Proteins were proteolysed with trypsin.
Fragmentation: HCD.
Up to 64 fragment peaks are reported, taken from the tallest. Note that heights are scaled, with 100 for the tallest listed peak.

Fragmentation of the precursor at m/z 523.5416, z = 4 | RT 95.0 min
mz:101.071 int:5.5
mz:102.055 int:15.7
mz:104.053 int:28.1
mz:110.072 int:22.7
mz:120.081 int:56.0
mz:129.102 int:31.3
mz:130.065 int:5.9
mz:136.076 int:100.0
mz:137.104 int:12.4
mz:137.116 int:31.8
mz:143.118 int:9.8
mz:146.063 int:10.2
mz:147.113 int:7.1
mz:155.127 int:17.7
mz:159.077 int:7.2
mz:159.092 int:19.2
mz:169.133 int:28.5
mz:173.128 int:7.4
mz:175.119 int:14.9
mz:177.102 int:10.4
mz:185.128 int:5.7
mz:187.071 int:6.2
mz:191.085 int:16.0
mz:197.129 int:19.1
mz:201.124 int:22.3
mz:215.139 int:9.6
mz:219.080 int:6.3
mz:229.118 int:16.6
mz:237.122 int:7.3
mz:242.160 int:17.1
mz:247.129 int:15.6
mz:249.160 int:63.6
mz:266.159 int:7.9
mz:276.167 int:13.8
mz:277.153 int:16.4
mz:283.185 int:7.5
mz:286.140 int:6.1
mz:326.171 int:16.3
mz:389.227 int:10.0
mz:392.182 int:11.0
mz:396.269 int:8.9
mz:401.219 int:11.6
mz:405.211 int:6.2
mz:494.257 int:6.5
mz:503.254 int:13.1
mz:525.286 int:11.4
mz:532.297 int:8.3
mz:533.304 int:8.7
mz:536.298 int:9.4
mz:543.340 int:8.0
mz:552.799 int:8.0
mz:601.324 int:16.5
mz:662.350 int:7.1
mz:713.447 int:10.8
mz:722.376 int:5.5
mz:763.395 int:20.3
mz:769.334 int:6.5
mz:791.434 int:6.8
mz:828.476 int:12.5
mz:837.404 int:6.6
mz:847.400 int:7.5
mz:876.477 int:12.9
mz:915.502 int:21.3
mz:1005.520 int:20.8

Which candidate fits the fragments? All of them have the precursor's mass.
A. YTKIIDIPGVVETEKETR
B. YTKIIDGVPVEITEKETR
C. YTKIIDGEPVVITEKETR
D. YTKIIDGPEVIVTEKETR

YTKIIDGVPVEITEKETR, choice B. Ion types: b and y; matched: 6 for A, 12 for B, 8 for C and 7 for D.

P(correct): 0.99
Fragment matches: 102.055 is immonium E; 136.076 is immonium Y; 175.119 is y1; 237.122 is a2; 276.167 is y2; 286.140 is IDG internal; 326.171 is PVE internal; 401.219 is y10+++; 405.211 is y3; 494.257 is y8-H2O++; 533.304 is y4; 552.799 is y9++; 601.324 is y10++; 662.350 is y5; 763.395 is y6; 791.434 is b7; 876.477 is y7; 1005.520 is y8